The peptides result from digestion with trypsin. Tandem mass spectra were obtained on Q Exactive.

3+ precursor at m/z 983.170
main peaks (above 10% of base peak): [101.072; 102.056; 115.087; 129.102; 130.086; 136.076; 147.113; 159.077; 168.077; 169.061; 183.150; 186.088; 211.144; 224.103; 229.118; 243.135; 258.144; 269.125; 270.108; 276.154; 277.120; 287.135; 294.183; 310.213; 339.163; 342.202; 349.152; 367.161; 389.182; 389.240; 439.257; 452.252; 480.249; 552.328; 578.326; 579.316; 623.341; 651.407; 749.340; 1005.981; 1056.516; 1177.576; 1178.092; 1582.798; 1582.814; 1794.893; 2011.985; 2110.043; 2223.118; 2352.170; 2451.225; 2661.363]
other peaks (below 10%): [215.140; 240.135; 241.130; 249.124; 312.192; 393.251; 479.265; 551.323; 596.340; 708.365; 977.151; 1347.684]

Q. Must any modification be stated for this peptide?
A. Modifications to report: none.

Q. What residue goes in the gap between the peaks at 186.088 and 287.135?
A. Observed difference: 101.047. Matching residue: threonine (T). Residue mass: 101.048.

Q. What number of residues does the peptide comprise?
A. A total of 26 residues.

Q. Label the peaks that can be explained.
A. 2661.363: y23 | 1582.814: y13 | 287.135: b3 | 211.144: internal PL | 2352.170: y20 | 186.088: b2 | 439.257: internal PLVE | 2451.225: y21 | 1794.893: y15 | 270.108: b3-NH3 | 183.150: internal PL-CO | 2110.043: y18 | 2223.118: y19 | 136.076: immonium Y | 269.125: b3-H2O | 480.249: b5-NH3 | 276.154: y2 | 147.113: y1 | 310.213: internal PLV | 258.144: y2-H2O | 579.316: b6-NH3 | 367.161: b4-NH3 | 389.240: y3 | 1005.981: y17^2 | 169.061: b2-NH3 | 129.102: y1-H2O | 130.086: y1-NH3 | 168.077: b2-H2O | 342.202: internal LVE | 159.077: internal GT | 294.183: internal TPL-H2O | 623.341: y5 | 243.135: internal EI | 578.326: b6-H2O | 102.056: immonium E | 651.407: internal PLVEIV | 101.072: a1 | 229.118: internal VE | 312.192: internal TPL | 215.140: internal EI-CO | 479.265: b5-H2O | 1347.684: b13-H2O | 596.340: b6

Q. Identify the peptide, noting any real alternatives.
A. QGTPLVEIVSEPDIRTPEEAYAYLEK
Posterior probability: 99%
Not ruled out: none close

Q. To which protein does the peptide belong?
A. Aspartyl/glutamyl-tRNA(Asn/Gln) amidotransferase subunit B (gatB, O30509), residues 145 to 170.

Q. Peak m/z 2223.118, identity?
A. That peak, m/z 2223.118, is y19: the last 19 residues (IVSEPDIRTPEEAYAYLEK), charge 1+.